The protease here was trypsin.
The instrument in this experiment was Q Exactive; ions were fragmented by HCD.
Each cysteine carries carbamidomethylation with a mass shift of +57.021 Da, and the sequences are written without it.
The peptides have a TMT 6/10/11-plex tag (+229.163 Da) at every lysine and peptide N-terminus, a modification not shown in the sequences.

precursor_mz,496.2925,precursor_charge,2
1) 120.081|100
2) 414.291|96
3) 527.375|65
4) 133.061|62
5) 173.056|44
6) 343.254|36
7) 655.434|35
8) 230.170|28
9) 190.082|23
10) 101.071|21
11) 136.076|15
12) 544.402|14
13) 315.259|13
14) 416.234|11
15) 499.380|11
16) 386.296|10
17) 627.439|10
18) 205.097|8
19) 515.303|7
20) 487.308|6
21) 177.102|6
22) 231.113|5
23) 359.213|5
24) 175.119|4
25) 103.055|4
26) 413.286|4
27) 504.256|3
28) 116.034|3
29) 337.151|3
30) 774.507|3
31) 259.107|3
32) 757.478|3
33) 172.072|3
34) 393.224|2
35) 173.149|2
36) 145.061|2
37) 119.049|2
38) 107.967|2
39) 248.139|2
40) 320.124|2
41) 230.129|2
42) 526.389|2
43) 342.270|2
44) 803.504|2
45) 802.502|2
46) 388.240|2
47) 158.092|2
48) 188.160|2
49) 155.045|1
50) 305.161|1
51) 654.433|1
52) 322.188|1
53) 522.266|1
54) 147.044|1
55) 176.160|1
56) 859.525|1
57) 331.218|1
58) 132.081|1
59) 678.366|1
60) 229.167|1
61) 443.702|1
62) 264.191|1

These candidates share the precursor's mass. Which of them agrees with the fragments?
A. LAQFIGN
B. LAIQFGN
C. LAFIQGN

Best fit: B
For the b and y ions, the match counts are 6 for A, 9 for B and 6 for C.

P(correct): 0.98
Interpreted peaks: 101.071 (Imm-Q); 116.034 (y1-NH3); 120.081 (Imm-F); 133.061 (y1); 172.072 (y2-H2O); 173.056 (y2-NH3); 177.102 (FG-CO internal); 190.082 (y2); 205.097 (FG internal); 230.170 (cleaved tag); 315.259 (a1); 320.124 (y3-NH3); 337.151 (y3); 343.254 (b1); 386.296 (a2); 414.291 (b2); 499.380 (a3); 527.375 (b3); 627.439 (a4); 655.434 (b4); 774.507 (a5); 802.502 (b5); 859.525 (b6)